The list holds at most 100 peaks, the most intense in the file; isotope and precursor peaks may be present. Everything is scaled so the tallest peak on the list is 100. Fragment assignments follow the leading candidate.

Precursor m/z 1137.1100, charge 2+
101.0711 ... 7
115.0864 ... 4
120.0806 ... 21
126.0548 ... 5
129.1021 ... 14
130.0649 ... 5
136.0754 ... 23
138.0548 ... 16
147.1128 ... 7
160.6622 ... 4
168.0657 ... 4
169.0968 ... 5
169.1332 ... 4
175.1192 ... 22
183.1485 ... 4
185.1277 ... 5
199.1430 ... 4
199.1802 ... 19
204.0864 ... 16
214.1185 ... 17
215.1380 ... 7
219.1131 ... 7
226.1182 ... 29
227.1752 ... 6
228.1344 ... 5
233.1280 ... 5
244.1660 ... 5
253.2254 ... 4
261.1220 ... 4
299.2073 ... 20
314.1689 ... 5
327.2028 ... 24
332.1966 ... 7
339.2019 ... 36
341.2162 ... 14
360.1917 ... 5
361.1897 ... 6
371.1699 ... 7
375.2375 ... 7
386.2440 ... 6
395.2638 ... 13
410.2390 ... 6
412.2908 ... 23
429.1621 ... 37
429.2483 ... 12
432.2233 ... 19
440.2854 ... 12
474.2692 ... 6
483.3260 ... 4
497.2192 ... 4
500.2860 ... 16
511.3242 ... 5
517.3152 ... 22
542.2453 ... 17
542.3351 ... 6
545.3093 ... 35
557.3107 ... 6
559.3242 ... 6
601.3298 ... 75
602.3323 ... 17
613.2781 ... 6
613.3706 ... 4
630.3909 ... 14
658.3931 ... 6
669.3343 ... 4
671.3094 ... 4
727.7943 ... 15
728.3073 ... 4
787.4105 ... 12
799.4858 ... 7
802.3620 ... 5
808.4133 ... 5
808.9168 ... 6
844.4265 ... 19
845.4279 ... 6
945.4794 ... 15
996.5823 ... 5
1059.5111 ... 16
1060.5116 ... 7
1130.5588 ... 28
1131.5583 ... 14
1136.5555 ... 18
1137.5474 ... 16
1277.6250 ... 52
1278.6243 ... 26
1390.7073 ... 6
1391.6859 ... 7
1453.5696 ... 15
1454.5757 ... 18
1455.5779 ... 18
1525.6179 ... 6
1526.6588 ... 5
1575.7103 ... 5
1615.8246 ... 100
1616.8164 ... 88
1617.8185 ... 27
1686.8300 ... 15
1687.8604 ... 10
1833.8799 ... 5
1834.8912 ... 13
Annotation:
| m/z | ion |
|---|---|
| 175.1192 | y1 |
| 375.2375 | y3 |
| 601.3298 | y5 |
| 787.4105 | y6 |
| 844.4265 | y7 |
| 945.4794 | y8 |
| 1059.5111 | y9 |
| 1130.5588 | y10 |
| 1277.6250 | y11 |
| 1390.7073 | y12 |
| 1615.8246 | y14 |
| 808.4133 | y14²⁺ |
| 227.1752 | b2 |
| 341.2162 | b4 |
| 440.2854 | b5 |
| 658.3931 | b7 |
| 996.5823 | b10 |
| 199.1802 | a2 |
| 412.2908 | a5 |
| 214.1185 | internal GGV |
| 228.1344 | internal LGG |
| 327.2028 | internal LGGV |
| 332.1966 | internal IFA |
| 339.2019 | internal PQI |
| 410.2390 | internal APQI |
| 557.3107 | internal PQIFA |
| 101.0711 | immonium Q |
| 120.0806 | immonium F |
| 602.3323 | y5 13C |
| 808.9168 | y14²⁺ 13C |
| 845.4279 | y7 13C |
| 1060.5116 | y9 13C |
| 1131.5583 | y10 13C |
| 1278.6243 | y11 13C |
| 1616.8164 | y14 13C |
| 1617.8185 | y14 13C2 |
Best match: LLGGVFAPQIFANTGWPESIR (confidence 99%)
Modified residues: none
Elemental formula: C107H161N27O28
Monoisotopic mass: 2272.2004 Da
Error: +2.2 ppm
Matched intensity: 54%
Protein match: Dynein axonemal heavy chain 2 (DNAH2, Q9P225)
Position in protein: 174-194
Organism: Homo sapiens
Precursor neutral mass: 2272.205 Da
Residues the ladder does not order: F6-A7, P8-Q9, P17-E18, S19-I20

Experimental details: The analysed material came from Homo sapiens. Enzyme used for proteolysis: trypsin. These are HCD spectra.